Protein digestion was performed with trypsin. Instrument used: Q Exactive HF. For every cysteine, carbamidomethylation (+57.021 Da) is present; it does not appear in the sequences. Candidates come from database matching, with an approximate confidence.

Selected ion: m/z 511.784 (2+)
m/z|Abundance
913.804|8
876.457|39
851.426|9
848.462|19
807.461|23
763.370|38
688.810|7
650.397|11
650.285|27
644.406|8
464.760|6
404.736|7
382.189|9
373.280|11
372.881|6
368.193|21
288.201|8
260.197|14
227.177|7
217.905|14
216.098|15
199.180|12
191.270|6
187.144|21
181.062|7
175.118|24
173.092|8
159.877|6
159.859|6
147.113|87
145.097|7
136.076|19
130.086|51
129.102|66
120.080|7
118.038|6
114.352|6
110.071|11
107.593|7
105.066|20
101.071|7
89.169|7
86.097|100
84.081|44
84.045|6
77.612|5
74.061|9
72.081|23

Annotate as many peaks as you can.
Imm-Q-NH3 at 84.045; Imm-K-NH3 at 84.081; Imm-L/I at 86.097; Imm-Q at 101.071; y_1-H2O at 129.102; y_1-NH3 at 130.086; Imm-Y at 136.076; y_1 at 147.113; LL-CO internal at 199.180; b_2 at 216.098; LL internal at 227.177; y_2 at 260.197; y_3 at 373.280; b_6²⁺ at 382.189; y_5 at 644.406; b_5 at 650.285; b_6 at 763.370; y_6 at 807.461; a_7 at 848.462; b_7 at 876.457

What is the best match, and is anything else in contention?
SQYRDLLK, 98%

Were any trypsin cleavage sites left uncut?
Missed cleavage count: 1; located after R4.